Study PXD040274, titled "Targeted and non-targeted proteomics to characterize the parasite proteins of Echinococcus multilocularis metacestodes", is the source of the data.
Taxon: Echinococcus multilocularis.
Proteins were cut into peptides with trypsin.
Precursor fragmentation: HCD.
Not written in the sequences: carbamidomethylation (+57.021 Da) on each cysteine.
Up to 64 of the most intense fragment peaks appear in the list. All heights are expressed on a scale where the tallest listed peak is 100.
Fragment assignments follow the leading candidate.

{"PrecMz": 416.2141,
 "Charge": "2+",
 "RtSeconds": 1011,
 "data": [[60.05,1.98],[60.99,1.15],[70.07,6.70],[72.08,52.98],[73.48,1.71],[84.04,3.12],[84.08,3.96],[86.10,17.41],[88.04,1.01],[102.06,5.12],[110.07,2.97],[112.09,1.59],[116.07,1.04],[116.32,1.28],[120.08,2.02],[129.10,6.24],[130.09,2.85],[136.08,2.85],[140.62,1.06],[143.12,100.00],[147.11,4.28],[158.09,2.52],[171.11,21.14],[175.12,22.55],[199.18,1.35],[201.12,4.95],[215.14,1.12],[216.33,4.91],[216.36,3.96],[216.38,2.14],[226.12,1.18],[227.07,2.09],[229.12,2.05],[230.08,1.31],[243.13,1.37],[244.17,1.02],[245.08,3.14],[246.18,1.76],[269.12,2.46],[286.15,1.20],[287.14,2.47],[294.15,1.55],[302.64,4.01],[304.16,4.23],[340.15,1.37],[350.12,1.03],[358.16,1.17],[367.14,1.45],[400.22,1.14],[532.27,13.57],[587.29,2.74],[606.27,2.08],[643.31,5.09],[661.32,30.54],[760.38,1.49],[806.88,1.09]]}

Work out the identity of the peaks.
72.08 (V immonium) | 84.04 (E-H2O immonium) | 86.10 (L/I immonium) | 88.04 (D immonium) | 102.06 (E immonium) | 112.09 (R-NH3 immonium) | 143.12 (a2) | 158.09 (y1-NH3) | 171.11 (b2) | 175.12 (y1) | 201.12 (internal-VE-CO) | 215.14 (internal-LE-CO) | 227.07 (internal-ED-H2O) | 229.12 (internal-VE) | 243.13 (internal-LE) | 245.08 (internal-ED) | 286.15 (y2-H2O) | 287.14 (y2-NH3) | 304.16 (y2) | 358.16 (internal-EDL) | 400.22 (y3-NH3) | 532.27 (y4) | 643.31 (y5-H2O) | 661.32 (y5) | 760.38 (y6)

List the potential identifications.
AVEDLER
Certainty: 99%